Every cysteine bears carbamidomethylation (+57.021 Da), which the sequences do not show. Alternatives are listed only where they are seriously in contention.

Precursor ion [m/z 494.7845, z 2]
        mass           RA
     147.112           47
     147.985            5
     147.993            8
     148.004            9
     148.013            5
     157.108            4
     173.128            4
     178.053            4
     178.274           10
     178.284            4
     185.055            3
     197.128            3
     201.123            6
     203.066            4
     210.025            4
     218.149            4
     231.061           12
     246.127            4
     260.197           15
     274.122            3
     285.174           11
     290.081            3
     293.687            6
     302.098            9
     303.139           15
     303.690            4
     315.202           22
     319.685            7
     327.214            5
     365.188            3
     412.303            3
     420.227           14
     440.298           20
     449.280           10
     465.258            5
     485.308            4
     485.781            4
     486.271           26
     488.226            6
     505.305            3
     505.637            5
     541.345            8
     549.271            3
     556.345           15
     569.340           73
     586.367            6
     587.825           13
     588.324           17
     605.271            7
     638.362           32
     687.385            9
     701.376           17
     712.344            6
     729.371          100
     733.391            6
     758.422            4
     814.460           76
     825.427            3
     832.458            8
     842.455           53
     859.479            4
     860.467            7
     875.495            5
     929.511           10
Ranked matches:
* RVALECIK (near certain)
Modified residues: only the fixed ones
Chemical formula: C42H77N13O12S
Mass error: +0.9 ppm
Explained intensity: 62%
Cleavages seen: 7 of 7
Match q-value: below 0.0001
Source protein: Golgi-specific brefeldin A-resistance guanine nucleotide exchange factor 1 (GBF1, Q92538)
Order taken from the database: none
Fragment matches: y1 at 147.112, internal CI-28 at 246.127, y2 at 260.197, internal CI at 274.122, b5(2+) at 285.174, internal EC at 290.081, b3 at 327.214, b6(2+) at 365.188, a4 at 412.303, y3 at 420.227, b4 at 440.298, parent-18(2+) at 485.781, parent-17(2+) at 486.271, a5 at 541.345, y4 at 549.271, b5 at 569.340, a6 at 701.376, b6-17 at 712.344, b6 at 729.371, y6 at 733.391, a7 at 814.460, b7-17 at 825.427, y7 at 832.458, b7 at 842.455

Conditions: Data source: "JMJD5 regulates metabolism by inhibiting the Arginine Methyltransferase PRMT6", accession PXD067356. The study's record names Homo sapiens and Mus musculus. The study asks how the dioxygenase JMJD5 acts on its targets and identifies arginine hydroxylation of ISY1, which then inhibits PRMT6. These runs analyse ISY1 in the presence of wild-type or catalytically dead JMJD5, in triplicate, presumably to detect the JMJD5-dependent hydroxylation. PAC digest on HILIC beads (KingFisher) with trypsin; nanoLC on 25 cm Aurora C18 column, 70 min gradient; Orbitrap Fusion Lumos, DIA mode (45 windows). Recorded for this sample: genotype: JMJD5 wild type. Enzyme used for proteolysis: trypsin. Instrument: Orbitrap Fusion Lumos, HCD.